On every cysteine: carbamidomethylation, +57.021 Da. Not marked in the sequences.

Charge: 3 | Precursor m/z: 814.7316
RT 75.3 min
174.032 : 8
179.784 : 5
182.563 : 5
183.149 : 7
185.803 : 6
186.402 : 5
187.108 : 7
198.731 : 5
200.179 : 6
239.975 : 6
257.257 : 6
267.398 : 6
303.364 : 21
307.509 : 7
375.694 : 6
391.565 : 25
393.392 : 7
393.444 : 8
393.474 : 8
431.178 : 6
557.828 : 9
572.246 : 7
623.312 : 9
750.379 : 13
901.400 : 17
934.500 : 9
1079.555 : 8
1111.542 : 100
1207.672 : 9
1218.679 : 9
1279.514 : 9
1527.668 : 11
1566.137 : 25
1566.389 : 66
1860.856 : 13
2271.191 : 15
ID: DVTDVLPNGAYSVPLYDEGVYR (uncertain)
Observed mass: 2441.173 Da
Annotated peaks: 623.312 [y5] | 901.400 [y7] | 1111.542 [y9] | 431.178 [b4] | 187.108 [a2]

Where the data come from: The sample under study is from Schistosoma mansoni. Recorded for this sample: material: esophageal fragment of adult worm; time: adult, 45 days after mouse infection. Proteolysis: trypsin. The instrument used was Q Exactive HF.